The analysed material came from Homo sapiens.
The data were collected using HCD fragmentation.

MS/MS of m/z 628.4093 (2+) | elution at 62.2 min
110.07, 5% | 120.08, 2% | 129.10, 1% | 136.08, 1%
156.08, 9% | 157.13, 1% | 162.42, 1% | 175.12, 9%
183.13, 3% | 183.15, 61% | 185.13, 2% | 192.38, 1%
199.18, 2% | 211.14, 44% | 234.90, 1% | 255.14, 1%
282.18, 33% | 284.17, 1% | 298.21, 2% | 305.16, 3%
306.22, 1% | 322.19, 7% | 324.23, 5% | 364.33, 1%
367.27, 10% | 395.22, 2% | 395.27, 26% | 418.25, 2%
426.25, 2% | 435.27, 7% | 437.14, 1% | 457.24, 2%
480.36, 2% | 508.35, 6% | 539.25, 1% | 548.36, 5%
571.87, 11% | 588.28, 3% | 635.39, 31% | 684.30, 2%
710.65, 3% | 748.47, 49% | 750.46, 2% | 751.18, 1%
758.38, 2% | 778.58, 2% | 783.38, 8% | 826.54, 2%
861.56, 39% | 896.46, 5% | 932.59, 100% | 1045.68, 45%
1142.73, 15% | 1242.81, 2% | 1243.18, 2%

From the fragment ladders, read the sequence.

The neutral mass calculated from the precursor m/z 628.4093 and charge 2+ is 1254.804 Da.

y ladder as read from the C-terminus, with water plus a proton (19.018) as the base:
y1 175.12: +156.10 = R
y2 322.19: +147.07 = F
y3 435.27: +113.08 = L/I
y4 548.36: +113.09 = L/I
y5 635.39: +87.03 = S
y6 748.47: +113.08 = L/I
y7 861.56: +113.09 = L/I
y8 932.59: +71.03 = A
y9 1045.68: +113.09 = L/I
y10 1142.73: +97.05 = P
From the last y ion to the whole peptide (MH+): 113.08 = L/I

In the b series, reading runs from the N-terminus and begins at a proton (1.007):
b2 211.14: +210.13 = tentatively L/I + P, order unknown
b3 324.23: +113.09 = L/I
b4 395.27: +71.04 = A
b5 508.35: +113.08 = L/I

Matched peptide: IPIALLSLLFR. Calculated mass: 1254.806 Da. These steps cannot tell L from I.

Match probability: 0.99
Peak annotations:
m/z 175.12: y1
m/z 322.19: y2
m/z 435.27: y3
m/z 548.36: y4
m/z 635.39: y5
m/z 748.47: y6
m/z 861.56: y7
m/z 932.59: y8
m/z 1045.68: y9
m/z 1142.73: y10
m/z 571.87: y10++
m/z 211.14: b2
m/z 324.23: b3
m/z 395.27: b4
m/z 508.35: b5
m/z 305.16: y2-NH3
m/z 418.25: y3-NH3
m/z 306.22: b3-H2O
m/z 183.15: a2
m/z 367.27: a4
m/z 480.36: a5
m/z 157.13: int. IA-CO
m/z 185.13: int. IA
m/z 282.18: int. PIA
m/z 298.21: int. IAL
m/z 120.08: immonium F